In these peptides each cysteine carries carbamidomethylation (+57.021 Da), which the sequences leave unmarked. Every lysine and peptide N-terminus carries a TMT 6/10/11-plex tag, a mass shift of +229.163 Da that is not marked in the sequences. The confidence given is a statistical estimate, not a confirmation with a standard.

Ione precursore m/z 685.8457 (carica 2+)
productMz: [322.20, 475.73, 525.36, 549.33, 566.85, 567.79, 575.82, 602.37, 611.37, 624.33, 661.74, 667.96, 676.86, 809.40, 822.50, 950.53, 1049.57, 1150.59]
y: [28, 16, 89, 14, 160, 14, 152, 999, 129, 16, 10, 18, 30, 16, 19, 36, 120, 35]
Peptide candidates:
* NFTTEQVTAM | fairly confident, 90%
Monoisotopic mass: 1369.6751 Da | Matched intensity: 15% | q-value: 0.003 | Organism: Homo sapiens | Precursor neutral mass: 1369.677 Da | Termini: one end was not made by the enzyme | Order not shown by the fragments: N1-E5, A9-M10
Marked peaks:
| m/z | ion |
|---|---|
| 1049.57 | b7+ |
| 950.53 | b6+ |
| 1150.59 | b8+ |
| 676.86 | p-H2O++ |
| 322.20 | y3+ |
| 822.50 | b5+ |
| 549.33 | y5+ |

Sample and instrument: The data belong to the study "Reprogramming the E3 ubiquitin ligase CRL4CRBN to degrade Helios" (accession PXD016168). Sample species: Homo sapiens. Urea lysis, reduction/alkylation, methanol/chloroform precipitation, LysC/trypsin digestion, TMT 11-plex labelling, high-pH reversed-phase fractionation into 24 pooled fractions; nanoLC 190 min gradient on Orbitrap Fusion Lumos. Experimental condition: run type: fraction series; strain: Jurkat; material: cells; health: T-cell acute lymphoblastic leukemia cell line; time: 4 hours; tmt channels: vehicle (DMSO) x3, ALV1 1 µM, ALV2 1 µM; fraction: 9. Digestion was done with trypsin. For these measurements the instrument was Orbitrap Fusion Lumos and fragmentation was done by CID. The fragment scans are low resolution (about ±0.5 m/z).